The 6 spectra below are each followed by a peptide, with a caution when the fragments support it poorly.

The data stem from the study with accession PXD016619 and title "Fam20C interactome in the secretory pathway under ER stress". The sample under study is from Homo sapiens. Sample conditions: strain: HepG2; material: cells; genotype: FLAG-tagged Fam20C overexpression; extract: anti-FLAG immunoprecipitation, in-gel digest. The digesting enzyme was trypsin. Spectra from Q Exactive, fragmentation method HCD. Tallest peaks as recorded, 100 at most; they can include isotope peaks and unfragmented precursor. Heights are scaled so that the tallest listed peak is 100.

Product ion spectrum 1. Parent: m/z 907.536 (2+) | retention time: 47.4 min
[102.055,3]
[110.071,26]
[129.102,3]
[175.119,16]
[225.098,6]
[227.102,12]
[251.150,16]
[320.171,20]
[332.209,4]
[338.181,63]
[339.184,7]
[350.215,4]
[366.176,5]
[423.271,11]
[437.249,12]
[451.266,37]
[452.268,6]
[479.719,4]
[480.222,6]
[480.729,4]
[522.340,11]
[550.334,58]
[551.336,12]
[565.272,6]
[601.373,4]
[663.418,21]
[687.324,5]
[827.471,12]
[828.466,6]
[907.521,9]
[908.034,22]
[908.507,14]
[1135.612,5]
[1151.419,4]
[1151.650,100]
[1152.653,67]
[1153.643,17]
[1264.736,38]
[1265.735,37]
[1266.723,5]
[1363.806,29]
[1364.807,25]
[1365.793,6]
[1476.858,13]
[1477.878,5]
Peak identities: Imm-E 102.055, Imm-H 110.071, y1 175.119, int(SH) 225.098, int(PE) 227.102, int(HL) 251.150, b3-H2O 320.171, b3 338.181, b3 isotope 339.184, int(HLV) 350.215, a4 423.271, int(SHLV) 437.249, b4 451.266, b4 isotope 452.268, a5 522.340, b5 550.334, b5 isotope 551.336, y5 601.373, b6 663.418, y7 827.471, y10 1151.650, y10 isotope 1152.653, y11 1264.736, y11 isotope 1265.735, y12 1363.806, y12 isotope 1364.807
Interpretation: ISHLVLPVQPENALKR
Probability: 90%
Backbone bonds with an ion: 7 of 15 | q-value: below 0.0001 | From protein: Torsin-1A-interacting protein 1 (TOR1AIP1, Q5JTV8) | Species: Homo sapiens | Residues whose order the peaks leave open: I1-H3, P7-Q9, P10-E11, N12-K15

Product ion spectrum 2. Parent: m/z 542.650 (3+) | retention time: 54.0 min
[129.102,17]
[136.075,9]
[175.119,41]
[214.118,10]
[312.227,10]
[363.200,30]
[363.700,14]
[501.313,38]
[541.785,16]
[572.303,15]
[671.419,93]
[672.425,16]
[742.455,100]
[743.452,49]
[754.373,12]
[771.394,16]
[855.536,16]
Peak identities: y1 175.119, int(NV) 214.118, y4 501.313, y6 671.419, y6 isotope 672.425, y7 742.455, y7 isotope 743.452, b8-NH3 754.373, b8 771.394, y8 855.536
Interpretation: QATKDAGVIAGLNVLR
Probability: 90%
Backbone bonds with an ion: 5 of 15 | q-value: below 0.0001 | Residues whose order the peaks leave open: Q1-V8, G11-L12, N13-L15

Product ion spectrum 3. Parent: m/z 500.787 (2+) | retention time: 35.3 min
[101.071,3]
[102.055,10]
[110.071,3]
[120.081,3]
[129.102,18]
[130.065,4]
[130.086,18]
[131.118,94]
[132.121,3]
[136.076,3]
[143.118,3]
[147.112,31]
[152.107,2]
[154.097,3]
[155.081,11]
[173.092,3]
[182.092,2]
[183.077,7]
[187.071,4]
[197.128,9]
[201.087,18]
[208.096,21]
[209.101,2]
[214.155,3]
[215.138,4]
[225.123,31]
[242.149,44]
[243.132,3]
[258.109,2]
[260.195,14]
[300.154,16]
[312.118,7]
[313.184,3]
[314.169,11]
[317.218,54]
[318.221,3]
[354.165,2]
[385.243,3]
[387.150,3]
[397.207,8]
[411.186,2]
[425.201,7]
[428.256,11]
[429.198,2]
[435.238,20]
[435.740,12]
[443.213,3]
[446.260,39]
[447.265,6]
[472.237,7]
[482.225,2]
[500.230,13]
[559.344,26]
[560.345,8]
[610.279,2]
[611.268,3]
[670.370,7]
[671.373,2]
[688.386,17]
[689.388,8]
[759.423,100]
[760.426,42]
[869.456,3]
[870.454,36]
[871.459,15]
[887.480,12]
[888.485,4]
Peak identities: Imm-Q 101.071, Imm-E 102.055, y1-H2O 129.102, y1-NH3 130.086, y1 147.112, int(AE-CO) 173.092, int(AE-H2O) 183.077, int(EG) 187.071, int(AE) 201.087, a2 214.155, int(EI-CO) 215.138, b2-NH3 225.123, b2 242.149, int(EI) 243.132, y2 260.195, int(IEG) 300.154, b3 313.184, int(AEI) 314.169, y3 317.218, y3 isotope 318.221, b4-NH3 425.201, int(EIEG) 429.198, y8-H2O++ 435.238, y8-H2O++ isotope 435.740, int(AEIE) 443.213, y4 446.260, y4 isotope 447.265, y5 559.344, y5 isotope 560.345, y6-H2O 670.370, y6-H2O isotope 671.373, y6 688.386, y6 isotope 689.388, y7 759.423, y7 isotope 760.426, y8-NH3 870.454, y8-NH3 isotope 871.459, y8 887.480, y8 isotope 888.485
Interpretation: LQAEIEGLK
Probability: 99%
Backbone bonds with an ion: 8 of 8 | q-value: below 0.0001 | From protein: Keratin, type II cytoskeletal 8 (KRT8, P05787) | Species: Homo sapiens | Residues whose order the peaks leave open: none

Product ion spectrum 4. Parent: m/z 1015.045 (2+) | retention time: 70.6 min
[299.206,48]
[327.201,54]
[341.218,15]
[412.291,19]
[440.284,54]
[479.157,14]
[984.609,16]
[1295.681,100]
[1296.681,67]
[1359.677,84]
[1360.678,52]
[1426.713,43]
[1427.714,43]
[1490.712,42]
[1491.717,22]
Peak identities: a4 299.206, b4 327.201, int(GGIL) 341.218, a5 412.291, b5 440.284, y11 1359.677, y11 isotope 1360.678, y12 1490.712, y12 isotope 1491.717
Interpretation: VGGILVMPIEDQLTQIM[+15.9949]R
Probability: 60%

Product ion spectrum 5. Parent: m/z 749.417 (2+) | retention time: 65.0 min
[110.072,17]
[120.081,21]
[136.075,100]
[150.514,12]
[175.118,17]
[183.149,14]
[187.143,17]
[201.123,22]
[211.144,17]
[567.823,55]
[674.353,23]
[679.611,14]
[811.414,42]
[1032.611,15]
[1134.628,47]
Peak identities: Imm-H 110.072, Imm-Y 136.075, y1 175.118, int(PL-CO) 183.149, b2 201.123, int(PL) 211.144, y9++ 567.823, y5 674.353, y6 811.414, y9 1134.628
Interpretation: ISYPLLHEWALR
Probability: 90%
Backbone bonds with an ion: 5 of 11 | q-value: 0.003 | From protein: Melanoma-associated antigen 6 (MAGEA6, P43360) | Species: Homo sapiens | Residues whose order the peaks leave open: I1-S2, P4-L6, E8-L11

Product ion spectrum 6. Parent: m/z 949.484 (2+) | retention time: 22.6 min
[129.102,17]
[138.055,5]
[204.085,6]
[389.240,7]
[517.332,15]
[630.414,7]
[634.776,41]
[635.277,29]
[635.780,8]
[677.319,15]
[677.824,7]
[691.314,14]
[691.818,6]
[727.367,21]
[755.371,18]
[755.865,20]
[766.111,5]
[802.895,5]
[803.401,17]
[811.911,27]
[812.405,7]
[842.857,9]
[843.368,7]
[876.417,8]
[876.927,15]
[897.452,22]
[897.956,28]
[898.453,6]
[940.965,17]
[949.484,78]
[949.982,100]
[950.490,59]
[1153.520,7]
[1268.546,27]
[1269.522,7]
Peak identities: y1-H2O 129.102, y3 389.240, y4 517.332, y5 630.414, b12++ 634.776, b12++ isotope 635.277, b12++ 2nd isotope 635.780, b13++ 691.314, b13++ isotope 691.818, b7 727.367, b14++ 755.371, b15-H2O++ 802.895, b15-NH3++ 803.401, b15++ 811.911, b16++ 876.417, b16++ isotope 876.927, precursor-NH3++ 940.965, precursor++ 949.484, precursor++ isotope 949.982, precursor++ 2nd isotope 950.490, b11 1153.520, b12 1268.546
Interpretation: RGGEVLDSSHDDIKLEK
Probability: 90%
Backbone bonds with an ion: 7 of 16 | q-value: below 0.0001 | From protein: ATP-dependent clpX-like chaperone, mitochondrial (CLPX, O76031) | Species: Homo sapiens | Residues whose order the peaks leave open: R1-D7, S8-D11